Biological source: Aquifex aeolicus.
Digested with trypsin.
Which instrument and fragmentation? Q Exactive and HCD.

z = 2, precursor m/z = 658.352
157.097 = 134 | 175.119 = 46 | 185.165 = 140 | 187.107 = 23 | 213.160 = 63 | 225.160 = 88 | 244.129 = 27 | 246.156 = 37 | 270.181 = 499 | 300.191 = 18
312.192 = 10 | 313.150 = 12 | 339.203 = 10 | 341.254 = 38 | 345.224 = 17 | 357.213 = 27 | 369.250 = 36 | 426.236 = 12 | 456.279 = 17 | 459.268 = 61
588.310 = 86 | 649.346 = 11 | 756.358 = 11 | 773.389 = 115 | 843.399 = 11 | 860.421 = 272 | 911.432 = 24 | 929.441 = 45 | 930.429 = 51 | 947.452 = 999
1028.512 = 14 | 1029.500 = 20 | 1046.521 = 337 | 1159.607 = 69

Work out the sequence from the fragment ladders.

From precursor m/z 658.352 and charge 2+, the neutral mass comes to 1314.689 Da.

Take water plus a proton (19.018) as the start and read the y series from the C-terminus:
y1 175.119: +156.101 = R
y2 246.156: +71.037 = A
y3 345.224: +99.068 = V
y4 459.268: +114.044 = N
y5 588.310: +129.042 = E
y7 773.389: +185.079 = a gap consistent with A + N, or G + Q
y8 860.421: +87.032 = S
y9 947.452: +87.031 = S
y10 1046.521: +99.069 = V
y11 1159.607: +113.086 = L/I
Gap from the last y ion to MH+: 156.09 = a gap consistent with R, or G + V

b series | from N-terminus | start H+ (1.007):
b? 157.097: +156.090 = a gap consistent with R, or G + V
b? 270.181: +113.084 = L/I
b? 369.250: +99.069 = V
b? 456.279: +87.029 = S

What the steps support is <156.090>LVSS<185.079>ENVAR; they leave the rest open. L = Leu or Ile.

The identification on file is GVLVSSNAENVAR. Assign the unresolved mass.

- GV: calculated 156.090, observed 156.090
- NA: calculated 185.080, observed 185.079
Calculated mass 1314.689 Da; observed 1314.689 Da.

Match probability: 99%
Matched peaks: {"b2+": 157.097, "y1+": 175.119, "int VL-CO": 185.165, "int VS": 187.107, "int VL": 213.160, "y2+": 246.156, "b3+": 270.181, "int LVS": 300.191, "a4+": 341.254, "y3+": 345.224, "b4+": 369.250, "b5+": 456.279, "y4+": 459.268, "y5+": 588.310, "p-H2O++": 649.346, "y7-NH3+": 756.358, "y7+": 773.389, "y8-NH3+": 843.399, "y8+": 860.421, "y9-H2O+": 929.441, "y9-NH3+": 930.429, "y9+": 947.452, "y10-H2O+": 1028.512, "y10-NH3+": 1029.500, "y10+": 1046.521, "y11+": 1159.607}